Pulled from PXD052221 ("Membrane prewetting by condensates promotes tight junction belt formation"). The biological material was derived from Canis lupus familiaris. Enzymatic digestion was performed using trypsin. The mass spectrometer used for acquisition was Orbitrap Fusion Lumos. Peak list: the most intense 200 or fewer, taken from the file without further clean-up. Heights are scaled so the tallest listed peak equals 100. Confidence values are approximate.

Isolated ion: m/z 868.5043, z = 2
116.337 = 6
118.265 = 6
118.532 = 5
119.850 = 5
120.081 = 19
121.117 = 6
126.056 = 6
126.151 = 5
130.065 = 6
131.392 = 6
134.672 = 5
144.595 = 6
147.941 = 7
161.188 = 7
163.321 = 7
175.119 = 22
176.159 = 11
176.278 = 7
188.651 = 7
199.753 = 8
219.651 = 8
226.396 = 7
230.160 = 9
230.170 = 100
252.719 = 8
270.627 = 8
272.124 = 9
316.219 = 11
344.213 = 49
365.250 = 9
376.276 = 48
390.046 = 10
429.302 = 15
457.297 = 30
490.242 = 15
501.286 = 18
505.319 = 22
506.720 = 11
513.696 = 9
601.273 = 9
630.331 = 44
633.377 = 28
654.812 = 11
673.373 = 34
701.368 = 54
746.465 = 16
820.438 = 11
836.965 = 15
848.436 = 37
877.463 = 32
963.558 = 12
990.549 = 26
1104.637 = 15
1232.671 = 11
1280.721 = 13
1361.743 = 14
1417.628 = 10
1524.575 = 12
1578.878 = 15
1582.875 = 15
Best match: (+229.16)-NLSEFGLIQEK(+229.16) [firm, 99%]
Formula: C73[13C]8H132N16[15N]2O23
Calculated mass: 1734.9922 Da
Cleavages seen: 9 of 10
Precursor neutral mass: 1734.994 Da
Stretches of unproven order: S3-E4
Peaks accounted for: 120.08 [Imm-F]; 230.17 [intact tag]; 316.22 [a1]; 344.21 [b1]; 376.28 [y1]; 429.30 [a2]; 457.30 [b2]; 505.32 [y2]; 633.38 [y3]; 673.37 [b4]; 746.47 [y4]; 820.44 [b5]; 877.46 [b6]; 990.55 [b7]